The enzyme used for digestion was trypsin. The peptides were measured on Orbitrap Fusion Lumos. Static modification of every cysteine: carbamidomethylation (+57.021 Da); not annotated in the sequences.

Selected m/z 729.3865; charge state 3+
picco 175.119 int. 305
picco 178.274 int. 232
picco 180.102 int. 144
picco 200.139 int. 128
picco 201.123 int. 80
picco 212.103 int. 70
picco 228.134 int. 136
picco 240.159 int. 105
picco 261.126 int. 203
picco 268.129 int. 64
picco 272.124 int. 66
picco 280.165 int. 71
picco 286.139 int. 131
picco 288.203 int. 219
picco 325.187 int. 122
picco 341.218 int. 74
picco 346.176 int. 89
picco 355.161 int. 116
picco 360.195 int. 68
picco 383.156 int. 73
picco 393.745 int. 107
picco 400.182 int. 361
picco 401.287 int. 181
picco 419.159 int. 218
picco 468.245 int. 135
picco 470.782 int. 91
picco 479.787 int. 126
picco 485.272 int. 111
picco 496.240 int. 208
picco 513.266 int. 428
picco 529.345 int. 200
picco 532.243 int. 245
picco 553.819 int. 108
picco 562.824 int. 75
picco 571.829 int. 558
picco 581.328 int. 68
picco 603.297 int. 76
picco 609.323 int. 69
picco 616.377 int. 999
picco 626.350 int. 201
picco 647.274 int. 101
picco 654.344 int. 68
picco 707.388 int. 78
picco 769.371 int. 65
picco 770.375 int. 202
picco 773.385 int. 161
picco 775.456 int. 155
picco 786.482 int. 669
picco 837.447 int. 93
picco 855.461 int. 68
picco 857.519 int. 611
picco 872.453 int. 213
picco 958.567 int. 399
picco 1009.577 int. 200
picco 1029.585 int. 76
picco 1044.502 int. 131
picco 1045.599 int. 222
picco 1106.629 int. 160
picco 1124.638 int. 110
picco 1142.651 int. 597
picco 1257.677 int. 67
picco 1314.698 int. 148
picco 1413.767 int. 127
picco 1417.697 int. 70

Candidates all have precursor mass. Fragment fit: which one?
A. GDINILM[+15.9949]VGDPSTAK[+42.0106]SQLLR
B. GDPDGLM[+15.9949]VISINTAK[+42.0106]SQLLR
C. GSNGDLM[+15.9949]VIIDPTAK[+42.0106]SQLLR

GDINILM[+15.9949]VGDPSTAK[+42.0106]SQLLR (A).

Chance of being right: 90%
Fragment ions: 175.119 = y1+ | 200.139 = int. IN-CO | 228.134 = int. IN | 261.126 = int. LM[+15.9949] | 268.129 = b3-H2O+ | 272.124 = int. VGD | 286.139 = b3+ | 288.203 = y2+ | 341.218 = int. INI | 360.195 = int. LM[+15.9949]V | 383.156 = b4-NH3+ | 393.745 = y6++ | 400.182 = b4+ | 401.287 = y3+ | 419.159 = int. M[+15.9949]VGD | 470.782 = y8-H2O++ | 479.787 = y8++ | 485.272 = a5+ | 496.240 = b5-NH3+ | 513.266 = b5+ | 529.345 = y4+ | 562.824 = y10-H2O++ | 571.829 = y10++ | 609.323 = b6-NH3+ | 616.377 = y5+ | 626.350 = b6+ | 707.388 = y13++ | 773.385 = b7+ | 786.482 = y6+ | 837.447 = y15++ | 857.519 = y7+ | 872.453 = b8+ | 958.567 = y8+ | 1044.502 = b10+ | 1045.599 = y9+ | 1124.638 = y10-H2O+ | 1142.651 = y10+ | 1257.677 = y11+ | 1314.698 = y12+ | 1413.767 = y13+